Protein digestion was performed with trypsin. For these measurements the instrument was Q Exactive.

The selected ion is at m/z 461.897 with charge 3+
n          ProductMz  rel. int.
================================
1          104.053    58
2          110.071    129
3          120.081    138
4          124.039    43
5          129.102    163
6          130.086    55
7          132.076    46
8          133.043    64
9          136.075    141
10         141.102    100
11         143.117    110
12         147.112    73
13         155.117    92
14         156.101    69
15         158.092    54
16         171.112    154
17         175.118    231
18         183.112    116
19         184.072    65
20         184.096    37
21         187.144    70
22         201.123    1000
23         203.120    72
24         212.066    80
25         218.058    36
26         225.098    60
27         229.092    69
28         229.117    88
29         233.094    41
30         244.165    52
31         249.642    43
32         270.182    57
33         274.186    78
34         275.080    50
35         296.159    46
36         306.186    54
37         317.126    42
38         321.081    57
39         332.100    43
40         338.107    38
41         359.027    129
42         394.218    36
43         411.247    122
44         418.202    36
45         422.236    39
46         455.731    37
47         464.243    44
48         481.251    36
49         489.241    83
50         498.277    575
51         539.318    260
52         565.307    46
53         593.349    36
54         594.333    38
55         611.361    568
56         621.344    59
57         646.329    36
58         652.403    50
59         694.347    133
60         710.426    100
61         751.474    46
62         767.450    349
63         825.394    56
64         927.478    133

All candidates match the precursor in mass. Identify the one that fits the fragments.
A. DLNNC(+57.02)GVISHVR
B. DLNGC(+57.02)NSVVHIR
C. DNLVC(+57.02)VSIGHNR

A
Matched ions (b and y): 12 for A, 3 for B and 1 for C.

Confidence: 99%
Fragment ions: 175.12 y1, 274.19 y2, 411.25 y3, 498.28 y4, 249.64 y4²⁺, 611.36 y5, 306.19 y5²⁺, 710.43 y6, 767.45 y7, 927.48 y8, 464.24 y8²⁺, 229.12 b2, 158.09 y1-NH3, 394.22 y3-NH3, 481.25 y4-NH3, 593.35 y5-H2O, 594.33 y5-NH3, 455.73 y8-NH3²⁺, 201.12 a2, 218.06 internal C(+57.02)G, 225.10 internal SH, 229.09 internal NN, 270.18 internal GVI, 275.08 internal NC(+57.02), 317.13 internal C(+57.02)GV, 332.10 internal NC(+57.02)G, 110.07 imm. H, 133.04 imm. C(cam)